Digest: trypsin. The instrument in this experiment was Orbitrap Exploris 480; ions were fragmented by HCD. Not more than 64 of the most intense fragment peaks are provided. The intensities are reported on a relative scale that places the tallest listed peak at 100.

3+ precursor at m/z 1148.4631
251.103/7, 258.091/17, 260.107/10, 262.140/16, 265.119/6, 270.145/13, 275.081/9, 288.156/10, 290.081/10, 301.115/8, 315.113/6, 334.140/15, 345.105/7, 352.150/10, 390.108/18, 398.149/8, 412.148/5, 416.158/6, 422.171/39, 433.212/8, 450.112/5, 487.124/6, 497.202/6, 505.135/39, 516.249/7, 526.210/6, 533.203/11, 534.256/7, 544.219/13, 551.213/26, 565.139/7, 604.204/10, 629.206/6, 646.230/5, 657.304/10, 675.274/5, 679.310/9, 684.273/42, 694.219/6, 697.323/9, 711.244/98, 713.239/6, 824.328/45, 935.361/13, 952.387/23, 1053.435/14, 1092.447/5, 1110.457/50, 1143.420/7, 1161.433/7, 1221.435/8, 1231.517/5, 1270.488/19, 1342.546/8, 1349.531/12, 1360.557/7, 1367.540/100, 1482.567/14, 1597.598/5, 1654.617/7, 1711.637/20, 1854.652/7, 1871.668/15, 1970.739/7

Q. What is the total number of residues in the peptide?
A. Peptide length = 30 residues.

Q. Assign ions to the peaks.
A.
ion	m/z
y2 +DK	262.140
y3 +C(+57.02)	422.171
y4 +E	551.213
y5 +C(+57.02)	711.244
y6 +I	824.328
y7 +Q	952.387
y8 +T	1053.435
y9 +G	1110.457
y10 +C(+57.02)	1270.488
y11 +P	1367.540
y11(2+)	684.273
y12 +D	1482.567
y13 +D	1597.598
y14 +G	1654.617
y15 +G	1711.637
y16 +C(+57.02)	1871.668
y17 +V	1970.739
b3 +TVS	288.156
b11	1231.517
b12 +E	1360.557
y4-18	533.203
y5-17	694.219
y7-17	935.361
y9-18	1092.447
y11-18	1349.531
y11-18(2+)	675.274
y16-17	1854.652
b3-18	270.145
b4-18	433.212
b5-18	534.256
b6-18	697.323
b12-18	1342.546
int(SY)	251.103
int(PC(+57.02))	258.091
int(VC(+57.02))	260.107
int(YT)	265.119
int(C(+57.02)GG)	275.081
int(C(+57.02)E)	290.081
int(ENG)	301.115
int(PC(+57.02)G)	315.113
int(SYT-18)	334.140
int(GGDD)	345.105
int(SYT)	352.150
int(C(+57.02)GGD)	390.108
int(PC(+57.02)GT)	416.158
int(C(+57.02)EC(+57.02))	450.112
int(PC(+57.02)GTQ)	544.219
int(C(+57.02)EC(+57.02)D)	565.139
int(PC(+57.02)GTQI)	657.304

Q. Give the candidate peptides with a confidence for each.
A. TVSYTYSEENGEIVC(+57.02)GGDDPC(+57.02)GTQIC(+57.02)EC(+57.02)DK (prob. 99%)

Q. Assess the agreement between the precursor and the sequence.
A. Theoretical m/z = 1148.4600, thus error = +2.7 ppm.

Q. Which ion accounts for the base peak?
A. The ion y11 gives the peak at m/z 1367.540; it corresponds to the last 11 residues (PCGTQICECDK), charge 1+.

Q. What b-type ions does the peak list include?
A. b3, b11 and b12.

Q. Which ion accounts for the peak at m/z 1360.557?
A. m/z 1360.557 = b12; the first 12 residues (TVSYTYSEENGE), charge 1+.